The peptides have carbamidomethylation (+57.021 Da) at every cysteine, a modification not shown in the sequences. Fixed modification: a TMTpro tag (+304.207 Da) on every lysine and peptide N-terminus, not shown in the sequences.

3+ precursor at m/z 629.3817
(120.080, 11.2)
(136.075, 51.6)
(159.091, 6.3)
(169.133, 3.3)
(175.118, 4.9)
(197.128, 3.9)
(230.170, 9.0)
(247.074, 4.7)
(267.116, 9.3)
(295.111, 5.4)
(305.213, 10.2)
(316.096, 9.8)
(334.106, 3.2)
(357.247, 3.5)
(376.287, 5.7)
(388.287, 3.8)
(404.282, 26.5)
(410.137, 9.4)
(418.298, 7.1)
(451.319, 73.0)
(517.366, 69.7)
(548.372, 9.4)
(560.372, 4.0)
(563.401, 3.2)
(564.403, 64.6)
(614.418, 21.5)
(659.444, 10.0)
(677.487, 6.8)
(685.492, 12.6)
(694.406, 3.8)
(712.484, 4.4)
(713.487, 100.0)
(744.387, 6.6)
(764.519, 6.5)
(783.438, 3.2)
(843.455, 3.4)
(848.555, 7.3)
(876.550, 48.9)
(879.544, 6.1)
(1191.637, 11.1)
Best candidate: VLPVYMN(deam)SLLK
ID confidence: 99%
Mods: deamidation on N7 | Molecular formula: C76[13C]14H150N14[15N]4O22S | Calculated monoisotopic mass: 1885.1244 Da | Intensity explained: 86% | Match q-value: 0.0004 | Organism: Mus musculus | Measured neutral mass: 1885.123 Da | Residues whose order the peaks leave open: none
Peak identities:
(120.080, 11.2) <none>
(136.075, 51.6) <Imm-Y>
(159.091, 6.3) <none>
(169.133, 3.3) <PV-CO internal>
(175.118, 4.9) <none>
(197.128, 3.9) <PV internal>
(230.170, 9.0) <none>
(247.074, 4.7) <MN(deam) internal>
(267.116, 9.3) <YM-CO internal>
(295.111, 5.4) <YM internal>
(305.213, 10.2) <whole tag>
(316.096, 9.8) <MN(deam)S-H2O internal>
(334.106, 3.2) <MN(deam)S internal>
(357.247, 3.5) <none>
(376.287, 5.7) <a1>
(388.287, 3.8) <none>
(404.282, 26.5) <b1>
(410.137, 9.4) <YMN(deam) internal>
(418.298, 7.1) <none>
(451.319, 73.0) <y1>
(517.366, 69.7) <b2>
(548.372, 9.4) <none>
(560.372, 4.0) <none>
(563.401, 3.2) <none>
(564.403, 64.6) <y2>
(614.418, 21.5) <b3>
(659.444, 10.0) <none>
(677.487, 6.8) <y3>
(685.492, 12.6) <a4>
(694.406, 3.8) <none>
(712.484, 4.4) <none>
(713.487, 100.0) <b4>
(744.387, 6.6) <none>
(764.519, 6.5) <y4>
(783.438, 3.2) <none>
(843.455, 3.4) <none>
(848.555, 7.3) <a5>
(876.550, 48.9) <b5>
(879.544, 6.1) <y5>
(1191.637, 11.1) <b8-H2O>

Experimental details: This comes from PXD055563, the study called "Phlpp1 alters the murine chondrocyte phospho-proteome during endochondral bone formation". Sample organism: Mus musculus. Enzyme used for proteolysis: trypsin. Acquisition was done on Orbitrap Fusion Lumos.